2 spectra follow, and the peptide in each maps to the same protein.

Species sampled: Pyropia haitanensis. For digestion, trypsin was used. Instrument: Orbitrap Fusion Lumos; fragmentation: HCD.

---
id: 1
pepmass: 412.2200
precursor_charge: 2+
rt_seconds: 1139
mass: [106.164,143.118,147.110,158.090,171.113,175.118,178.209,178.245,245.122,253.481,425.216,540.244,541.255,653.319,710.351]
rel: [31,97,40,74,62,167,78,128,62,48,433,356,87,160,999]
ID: IGIDYSR, probability 0.99
Fragment ions: 143.118 -> a2, 158.090 -> y1-NH3, 171.113 -> b2, 175.118 -> y1, 245.122 -> y2-NH3, 425.216 -> y3, 540.244 -> y4, 653.319 -> y5, 710.351 -> y6

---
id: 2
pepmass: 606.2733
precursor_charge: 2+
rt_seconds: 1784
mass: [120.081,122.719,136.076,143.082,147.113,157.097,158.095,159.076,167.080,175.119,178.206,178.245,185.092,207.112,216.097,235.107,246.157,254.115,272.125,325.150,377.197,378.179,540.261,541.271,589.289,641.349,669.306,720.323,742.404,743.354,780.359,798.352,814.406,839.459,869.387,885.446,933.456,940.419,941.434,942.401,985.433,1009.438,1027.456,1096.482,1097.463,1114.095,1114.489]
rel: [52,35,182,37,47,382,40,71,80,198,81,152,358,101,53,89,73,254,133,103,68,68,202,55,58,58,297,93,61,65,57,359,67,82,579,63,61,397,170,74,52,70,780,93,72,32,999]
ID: PSSAAEEYMAR, probability 0.99
Fragment ions: 136.076 -> imm Y, 143.082 -> int AA, 157.097 -> a2, 158.095 -> y1-NH3, 159.076 -> int SA, 167.080 -> b2-H2O, 175.119 -> y1, 185.092 -> b2, 246.157 -> y2, 254.115 -> b3-H2O, 272.125 -> b3, 325.150 -> b4-H2O, 377.197 -> y3, 540.261 -> y4, 669.306 -> y5, 798.352 -> y6, 869.387 -> y7, 940.419 -> y8, 1009.438 -> y9-H2O, 1027.456 -> y9, 1096.482 -> y10-H2O, 1097.463 -> y10-NH3, 1114.489 -> y10

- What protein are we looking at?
  Uncharacterized protein (I4F81_000496, A0ACC3BIZ8, Pyropia yezoensis).

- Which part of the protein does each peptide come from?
  IGIDYSR (56-62), PSSAAEEYMAR (217-227).

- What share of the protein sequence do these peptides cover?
  They cover 6% of the protein, 18 of its 320 residues.